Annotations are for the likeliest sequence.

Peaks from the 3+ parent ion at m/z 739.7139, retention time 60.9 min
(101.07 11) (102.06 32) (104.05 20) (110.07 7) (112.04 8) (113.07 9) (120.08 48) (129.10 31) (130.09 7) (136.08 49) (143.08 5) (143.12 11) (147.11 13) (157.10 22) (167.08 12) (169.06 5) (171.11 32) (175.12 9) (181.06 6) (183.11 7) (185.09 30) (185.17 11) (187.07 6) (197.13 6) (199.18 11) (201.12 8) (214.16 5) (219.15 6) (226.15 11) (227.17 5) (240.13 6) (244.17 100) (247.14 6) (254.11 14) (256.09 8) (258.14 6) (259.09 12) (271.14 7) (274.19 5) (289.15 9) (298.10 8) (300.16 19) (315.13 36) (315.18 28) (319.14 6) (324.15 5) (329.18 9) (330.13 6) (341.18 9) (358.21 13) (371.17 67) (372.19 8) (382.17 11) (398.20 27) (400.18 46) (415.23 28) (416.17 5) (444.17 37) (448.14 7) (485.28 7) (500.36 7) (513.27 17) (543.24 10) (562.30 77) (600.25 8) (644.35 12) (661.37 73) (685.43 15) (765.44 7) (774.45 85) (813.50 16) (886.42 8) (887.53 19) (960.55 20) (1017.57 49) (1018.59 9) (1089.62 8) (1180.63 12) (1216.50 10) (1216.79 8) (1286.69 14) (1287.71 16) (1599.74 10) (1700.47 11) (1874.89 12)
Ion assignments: 147.11 is y(1) +K, 244.17 is y(2) +P, 358.21 is y(3) +N, 415.23 is y(4) +G, 562.30 is y(5) +F, 661.37 is y(6) +V, 774.45 is y(7) +I, 887.53 is y(8) +I, 315.13 is b(3) +NAE, 444.17 is b(4) +E, 543.24 is b(5) +V, 600.25 is b(6) +G, 129.10 is y(1)-H2O, 130.09 is y(1)-NH3, 226.15 is y(2)-H2O, 341.18 is y(3)-NH3, 398.20 is y(4)-NH3, 644.35 is y(6)-NH3, 169.06 is b(2)-NH3, 298.10 is b(3)-NH3, 416.17 is a(4), 157.10 is int. VG, 167.08 is int. PS-H2O, 183.11 is int. LS-H2O, 185.09 is int. PS, 199.18 is int. II-CO, 201.12 is int. LS, 219.15 is int. VF-CO, 227.17 is int. II, 240.13 is int. GLS-H2O, 247.14 is int. VF, 258.14 is int. GLS, 259.09 is int. EE, 319.14 is int. FGN, 329.18 is int. SQI, 330.13 is int. AEE, 400.18 is int. PSSQ, 513.27 is int. PSSQI, 101.07 is immonium Q, 102.06 is immonium E, 104.05 is immonium M, 120.08 is immonium F
Putative IDs:
1) NAEEVGLSMPSSQIIVFGNPK - 99%
Modified residues: none | Monoisotopic mass: 2216.1147 Da | Precursor mass error: +2.3 ppm | Bond coverage: 12 of 20 | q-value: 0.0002 | Order not fixed by the main ion series: N1-E3, L7-Q13
Further peaks fit a co-eluting peptide: LGEYGFQNALIVR/2 at m/z 740.40, with 171.11 is b(2), 175.12 is y(1), 274.19 is y(2), 300.16 is b(3), 500.36 is y(4), 685.43 is y(6), 813.50 is y(7)

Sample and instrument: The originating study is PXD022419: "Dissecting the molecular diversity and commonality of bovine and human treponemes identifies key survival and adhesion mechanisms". Sample conditions: organism: Treponema pedis; material: cell pellet. Cleavage enzyme: trypsin. Which instrument? Q Exactive.